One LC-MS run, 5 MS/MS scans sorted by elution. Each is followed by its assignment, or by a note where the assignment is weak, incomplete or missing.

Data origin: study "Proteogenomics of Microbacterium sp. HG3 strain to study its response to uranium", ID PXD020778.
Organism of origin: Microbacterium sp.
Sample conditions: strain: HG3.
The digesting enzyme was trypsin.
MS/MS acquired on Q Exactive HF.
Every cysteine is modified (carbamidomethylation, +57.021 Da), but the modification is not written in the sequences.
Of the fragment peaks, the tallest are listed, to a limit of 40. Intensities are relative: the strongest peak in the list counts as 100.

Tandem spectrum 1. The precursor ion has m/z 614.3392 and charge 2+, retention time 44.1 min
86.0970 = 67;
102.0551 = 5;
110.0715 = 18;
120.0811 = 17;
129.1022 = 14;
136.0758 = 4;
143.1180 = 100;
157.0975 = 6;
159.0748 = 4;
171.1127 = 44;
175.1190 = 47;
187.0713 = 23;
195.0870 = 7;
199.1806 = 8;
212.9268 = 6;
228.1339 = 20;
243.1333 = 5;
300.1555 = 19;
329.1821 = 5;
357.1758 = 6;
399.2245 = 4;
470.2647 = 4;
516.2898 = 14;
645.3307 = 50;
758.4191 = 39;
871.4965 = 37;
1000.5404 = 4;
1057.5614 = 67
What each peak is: 86.0970: L/I immonium; 102.0551: E immonium; 129.1022: int VG-CO; 143.1180: a2; 157.0975: int VG; 159.0748: int GE-CO; 171.1127: b2; 175.1190: y1; 187.0713: int GE; 228.1339: b3; 243.1333: int EL; 300.1555: int GEL; 329.1821: a4; 357.1758: b4; 399.2245: int VGEL; 470.2647: b5; 516.2898: y4; 645.3307: y5; 758.4191: y6; 871.4965: y7; 1000.5404: y8; 1057.5614: y9
Putative IDs:
  AVGELIQ[+0.9840]NQVR | high
Molecular formula: C52H90N16O18
Precursor mass error: +1.6 ppm
Bond coverage: 7 of 10

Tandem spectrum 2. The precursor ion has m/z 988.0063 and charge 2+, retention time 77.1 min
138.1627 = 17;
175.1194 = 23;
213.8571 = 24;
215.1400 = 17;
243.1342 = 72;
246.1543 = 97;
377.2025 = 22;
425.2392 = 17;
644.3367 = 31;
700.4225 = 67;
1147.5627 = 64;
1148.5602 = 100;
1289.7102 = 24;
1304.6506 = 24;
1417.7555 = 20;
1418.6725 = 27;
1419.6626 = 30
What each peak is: 175.1194: y1; 215.1400: a2; 243.1342: b2; 246.1543: y2; 425.2392: b4-H2O; 644.3367: y6; 1147.5627: y11; 1148.5602: y11 13C; 1418.6725: y14
Putative IDs:
  IEVTLDGVSSTVESPVDAR isolated at M+1 | high
Molecular formula: C83H140N22O33
Bond coverage: 6 of 18

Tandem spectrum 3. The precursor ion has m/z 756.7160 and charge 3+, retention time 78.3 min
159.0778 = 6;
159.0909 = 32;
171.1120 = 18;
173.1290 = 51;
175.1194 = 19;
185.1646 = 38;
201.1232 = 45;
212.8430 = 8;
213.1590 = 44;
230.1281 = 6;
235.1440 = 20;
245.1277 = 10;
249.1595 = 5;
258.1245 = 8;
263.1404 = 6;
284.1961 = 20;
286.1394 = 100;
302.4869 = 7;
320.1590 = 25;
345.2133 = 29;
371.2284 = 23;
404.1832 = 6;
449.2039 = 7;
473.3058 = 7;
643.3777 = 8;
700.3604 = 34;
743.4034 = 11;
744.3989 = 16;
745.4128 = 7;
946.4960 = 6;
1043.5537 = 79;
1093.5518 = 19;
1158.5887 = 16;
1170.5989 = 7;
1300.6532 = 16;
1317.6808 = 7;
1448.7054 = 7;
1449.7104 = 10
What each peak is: 159.0909: W immonium; 171.1120: b2; 286.1394: b3; 345.2133: y3; 449.2039: int GDLY; 473.3058: y4; 1170.5989: y10; 1300.6532: y11-NH3; 1317.6808: y11; 1448.7054: y12; 1449.7104: y12 13C
Putative IDs:
  LGDLYAWMFDAERPEKPTK isolated at M+1 | high
Molecular formula: C104H155N25O30S
Bond coverage: 7 of 18

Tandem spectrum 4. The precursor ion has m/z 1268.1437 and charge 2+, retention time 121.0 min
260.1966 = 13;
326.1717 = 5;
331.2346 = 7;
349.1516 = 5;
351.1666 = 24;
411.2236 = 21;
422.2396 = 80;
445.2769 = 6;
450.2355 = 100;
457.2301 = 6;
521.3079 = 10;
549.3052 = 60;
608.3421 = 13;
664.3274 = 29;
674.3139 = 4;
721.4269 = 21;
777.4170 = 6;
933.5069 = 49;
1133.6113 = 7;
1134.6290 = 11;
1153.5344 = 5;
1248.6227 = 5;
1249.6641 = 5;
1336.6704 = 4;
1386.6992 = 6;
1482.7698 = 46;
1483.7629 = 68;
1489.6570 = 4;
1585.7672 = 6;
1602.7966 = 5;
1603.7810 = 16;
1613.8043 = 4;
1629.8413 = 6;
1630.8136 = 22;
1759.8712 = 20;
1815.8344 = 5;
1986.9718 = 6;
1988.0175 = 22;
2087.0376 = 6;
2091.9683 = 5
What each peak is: 260.1966: y2; 326.1717: int IPD; 331.2346: y3; 349.1516: int YNA; 351.1666: b4; 411.2236: int PVVD; 422.2396: a5; 445.2769: y4; 450.2355: b5; 457.2301: int VDIE; 521.3079: a6; 549.3052: b6; 608.3421: y5; 664.3274: b7; 674.3139: int PDIYNA; 721.4269: y6; 777.4170: b8; 933.5069: y8; 1133.6113: y10; 1482.7698: y13; 1483.7629: y13 13C; 1585.7672: b15-NH3; 1602.7966: b15; 1629.8413: y14; 1986.9718: y17
Putative IDs:
  VN[-17.0265]GPVVDIEFPHDSIPDIYNALK | moderate

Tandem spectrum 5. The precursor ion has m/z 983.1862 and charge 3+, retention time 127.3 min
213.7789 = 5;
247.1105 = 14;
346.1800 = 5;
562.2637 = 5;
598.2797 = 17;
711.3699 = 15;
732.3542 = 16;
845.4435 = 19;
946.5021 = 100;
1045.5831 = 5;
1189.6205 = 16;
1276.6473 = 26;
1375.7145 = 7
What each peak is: 247.1105: b2; 346.1800: b3; 732.3542: b7; 845.4435: b8
Putative IDs:
  VM[+15.9949]VESGLLPAGSLQLVSGSVPDLFDELR isolated at M+3 | low